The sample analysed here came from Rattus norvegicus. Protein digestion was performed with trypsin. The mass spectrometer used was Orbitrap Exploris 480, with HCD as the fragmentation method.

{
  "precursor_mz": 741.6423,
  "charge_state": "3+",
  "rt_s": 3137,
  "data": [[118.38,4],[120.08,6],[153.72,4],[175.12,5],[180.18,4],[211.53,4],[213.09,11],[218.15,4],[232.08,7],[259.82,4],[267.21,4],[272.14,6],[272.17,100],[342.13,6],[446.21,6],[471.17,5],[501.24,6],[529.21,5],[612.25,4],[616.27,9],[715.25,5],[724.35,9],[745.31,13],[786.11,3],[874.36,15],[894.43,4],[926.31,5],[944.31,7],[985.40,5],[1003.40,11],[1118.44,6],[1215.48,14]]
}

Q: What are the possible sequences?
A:
  VSVC(cam)AETFNPDEEEDNDPR 0.99

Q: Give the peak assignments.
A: 175.12 (y1), 272.17 (y2), 501.24 (y4), 616.27 (y5), 745.31 (y6), 874.36 (y7), 1003.40 (y8), 1118.44 (y9), 1215.48 (y10), 446.21 (b4), 985.40 (y8-H2O), 213.09 (int PD), 232.08 (int C(cam)A), 342.13 (int PDE), 471.17 (int PDEE), 715.25 (int PDEEED), 120.08 (imm(F))

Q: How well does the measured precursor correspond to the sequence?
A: Error -0.9 ppm vs. calculated m/z 741.6429.

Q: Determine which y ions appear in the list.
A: y1, y2, y4, y5, y6, y7, y8, y9 and y10.

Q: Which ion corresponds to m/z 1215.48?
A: m/z 1215.48 is identified as y10, representing the last 10 residues (PDEEEDNDPR), charge 1+.